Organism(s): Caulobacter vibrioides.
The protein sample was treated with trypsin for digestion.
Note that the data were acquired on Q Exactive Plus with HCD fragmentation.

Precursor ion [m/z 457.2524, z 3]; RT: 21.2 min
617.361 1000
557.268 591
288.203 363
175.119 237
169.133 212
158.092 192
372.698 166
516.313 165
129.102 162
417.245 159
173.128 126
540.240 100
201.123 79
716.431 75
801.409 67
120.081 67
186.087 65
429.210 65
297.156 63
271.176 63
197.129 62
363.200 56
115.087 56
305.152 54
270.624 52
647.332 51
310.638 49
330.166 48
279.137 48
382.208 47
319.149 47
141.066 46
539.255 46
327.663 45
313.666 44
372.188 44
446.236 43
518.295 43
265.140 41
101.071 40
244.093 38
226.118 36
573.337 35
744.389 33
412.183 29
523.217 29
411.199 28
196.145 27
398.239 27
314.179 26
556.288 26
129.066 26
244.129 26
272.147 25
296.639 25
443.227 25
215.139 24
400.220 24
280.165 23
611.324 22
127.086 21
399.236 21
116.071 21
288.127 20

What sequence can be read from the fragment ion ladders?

With m/z 457.2524 and charge 3+, the precursor has a neutral mass of 1368.735 Da.

Take water plus a proton (19.018) as the start and read the y series from the C-terminus:
y1 175.119: +156.101 = R
y2 288.203: +113.084 = L/I
y3 417.245: +129.042 = E
y4 516.313: +99.068 = V
y5 617.361: +101.048 = T
y6 716.431: +99.070 = V
What remains between the final y ion and the whole peptide (MH+)? 653.31 = an unresolved gap

Start at 1.007 (a proton) and follow the b series from the N-terminus:
b2 186.087: +185.080 = a gap (could be A + N, or G + Q, in either order)
b3 314.179: +128.092 = K
b4 429.210: +115.031 = D
b5 557.268: +128.058 = Q

From b 557.268, y 716.431 and the neutral mass: 97.05 = P

So far the sequence reads <gap 185.080>KDQPVTVELR, with masses in place of the unread parts. L = Leu or Ile.

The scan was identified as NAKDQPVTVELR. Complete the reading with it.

The gap of 185.080 is NA, calculated 185.080.
Whole peptide: calculated 1368.736 Da, measured 1368.735.

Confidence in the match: 99%
What each peak is:
ion	m/z
imm Q	101.07
a2	158.09
int PV-CO	169.13
int VT-CO	173.13
y1	175.12
b2	186.09
int PV	197.13
int VT	201.12
int QP	226.12
int DQ	244.09
int KD	244.13
b5-NH3++	270.62
y2-NH3	271.18
b5++	279.14
y2	288.20
b3-NH3	297.16
b3	314.18
b6-NH3++	319.15
b6++	327.66
int TVE	330.17
int KDQ	372.19
y7-H2O++	398.24
y3-H2O	399.24
y3-NH3	400.22
b4-H2O	411.20
b4-NH3	412.18
y3	417.25
b4	429.21
int AKDQ	443.23
y4	516.31
b5-H2O	539.26
b5-NH3	540.24
b5	557.27
y5	617.36
y6	716.43
Probable second peptide in the scan: LGPEEITR, charge 2, m/z 457.75; its peaks: y4 518.30, y5 647.33, y6 744.39, y7 801.41